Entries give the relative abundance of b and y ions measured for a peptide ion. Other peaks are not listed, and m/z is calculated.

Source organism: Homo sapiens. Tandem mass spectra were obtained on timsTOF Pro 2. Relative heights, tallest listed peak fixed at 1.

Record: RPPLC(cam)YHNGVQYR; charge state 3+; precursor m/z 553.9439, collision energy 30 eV
254.161,0.355 [b2]
312.668,0.444 [b5++]
338.182,0.177 [y2]
437.220,0.363 [y7++]
464.298,0.613 [b4]
466.241,0.169 [y3]
519.751,0.387 [b8++]
548.261,0.395 [b9++]
565.309,0.282 [y4]
598.767,0.452 [y9++]
622.331,0.919 [y5]
624.329,0.081 [b5]
655.309,0.395 [y10++]
661.825,0.177 [b11++]
736.374,1.000 [y6]
752.362,0.314 [y12++]
787.392,0.823 [b6]
873.433,0.081 [y7]
924.451,0.194 [b7]
1036.496,0.355 [y8]
1038.494,0.331 [b8]

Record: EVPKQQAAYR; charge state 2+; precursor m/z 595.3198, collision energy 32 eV
229.118,0.973 [b2]
409.219,0.446 [y3]
480.257,0.716 [y4]
608.315,0.446 [y5]
736.374,1.000 [y6]
864.469,0.527 [y7]
961.521,0.946 [y8]

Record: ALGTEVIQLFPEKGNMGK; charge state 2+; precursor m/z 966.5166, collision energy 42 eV
472.240,1.000 [b5]
506.239,0.786 [y5]
571.309,0.179 [b6]
812.451,0.696 [b8]
860.429,0.482 [y8]
1120.582,0.411 [y10]
1248.641,0.179 [y11]
1460.793,0.196 [y13]

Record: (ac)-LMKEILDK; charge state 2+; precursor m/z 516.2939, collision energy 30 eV
262.140,1.000 [y2]
375.224,0.520 [y3]
488.308,1.000 [y4]
617.350,0.400 [y5]
745.445,0.400 [y6]
876.486,0.960 [y7]

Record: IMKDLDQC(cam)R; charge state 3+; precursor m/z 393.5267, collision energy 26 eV
335.150,0.596 [y2]
463.208,0.461 [y3]
488.254,1.000 [b4]
578.235,0.192 [y4]
601.338,0.269 [b5]
691.319,0.596 [y5]
806.346,0.539 [y6]
934.441,0.500 [y7]

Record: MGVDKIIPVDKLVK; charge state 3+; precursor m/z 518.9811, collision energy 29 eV
246.181,0.293 [y2]
288.138,0.524 [b3]
359.265,0.317 [y3]
379.217,0.317 [b7++]
399.758,0.744 [y7++]
403.165,0.512 [b4]
456.300,0.329 [y8++]
487.360,0.293 [y4]
531.260,0.122 [b5]
602.387,0.293 [y5]
644.344,0.841 [b6]
701.456,0.695 [y6]
757.428,0.378 [b7]
798.508,1.000 [y7]
911.592,0.122 [y8]
953.549,0.366 [b9]
1024.677,0.122 [y9]
1267.798,0.354 [y11]

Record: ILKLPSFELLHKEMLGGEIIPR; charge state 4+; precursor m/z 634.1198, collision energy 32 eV
272.172,0.180 [y2]
355.270,0.205 [b3]
385.256,0.541 [y3]
468.354,0.443 [b4]
498.340,0.328 [y4]
684.404,0.385 [y6]
690.377,0.180 [y12++]
741.425,1.000 [y7]
854.509,0.467 [y8]
928.550,0.434 [b8]
941.516,0.107 [y16++]
954.045,0.434 [b17++]
985.032,0.238 [y17++]
985.550,0.295 [y9]
1018.566,0.090 [b18++]
1033.559,0.205 [y18++]
1041.634,0.205 [b9]
1114.593,0.410 [y10]
1379.746,0.180 [y12]
1492.830,0.082 [y13]